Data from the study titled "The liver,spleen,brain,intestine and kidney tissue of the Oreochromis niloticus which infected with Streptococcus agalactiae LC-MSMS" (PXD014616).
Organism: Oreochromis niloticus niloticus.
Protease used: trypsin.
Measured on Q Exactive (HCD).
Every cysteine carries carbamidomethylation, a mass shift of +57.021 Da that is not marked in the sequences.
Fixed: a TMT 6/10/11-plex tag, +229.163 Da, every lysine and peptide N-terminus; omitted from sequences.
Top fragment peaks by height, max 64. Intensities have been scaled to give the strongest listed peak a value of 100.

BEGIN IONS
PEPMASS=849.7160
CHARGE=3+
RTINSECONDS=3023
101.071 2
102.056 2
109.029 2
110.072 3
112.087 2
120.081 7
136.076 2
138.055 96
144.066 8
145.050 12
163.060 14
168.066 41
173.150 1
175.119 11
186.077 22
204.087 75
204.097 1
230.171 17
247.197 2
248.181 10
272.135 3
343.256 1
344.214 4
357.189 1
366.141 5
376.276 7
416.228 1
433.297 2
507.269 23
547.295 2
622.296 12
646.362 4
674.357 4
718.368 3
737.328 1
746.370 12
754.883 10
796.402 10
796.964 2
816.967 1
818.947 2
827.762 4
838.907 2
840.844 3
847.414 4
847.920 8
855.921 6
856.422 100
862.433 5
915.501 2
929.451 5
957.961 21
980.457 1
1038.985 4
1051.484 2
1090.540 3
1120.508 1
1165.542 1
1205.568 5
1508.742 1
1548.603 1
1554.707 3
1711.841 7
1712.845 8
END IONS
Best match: N(+1038.38)VTDIDDAFNR, probable, 90%
Modifications: an N-glycan of composition HexNAc2Hex3Fuc1 on N1
Formula: C101[13C]4H168N19[15N]O52
Theoretical neutral mass: 2546.1221 Da
Matched intensity: 76%
Protein: Beta-hexosaminidase (HEXB, A0A669ESP4)
Protein's organism: Oreochromis niloticus
Observed mass: 2546.126 Da
What each peak is: 112.087 R-NH3 immonium, 120.081 F immonium, 138.055 HexNAc fragment, 144.066 HexNAc fragment, 168.066 HexNAc-2H2O, 175.119 y1, 186.077 HexNAc-H2O, 204.087 HexNAc, 230.171 cleaved tag, 272.135 y2-NH3, 344.214 b1, 366.141 HexHexNAc, 507.269 y4, 622.296 y5, 737.328 y6, 754.883 Y0++, 856.422 Y1++, 929.451 Y1+Fuc++, 957.961 Y2++, 1038.985 Y3++, 1165.542 y10, 1711.841 Y1, 1712.845 Y1 isotope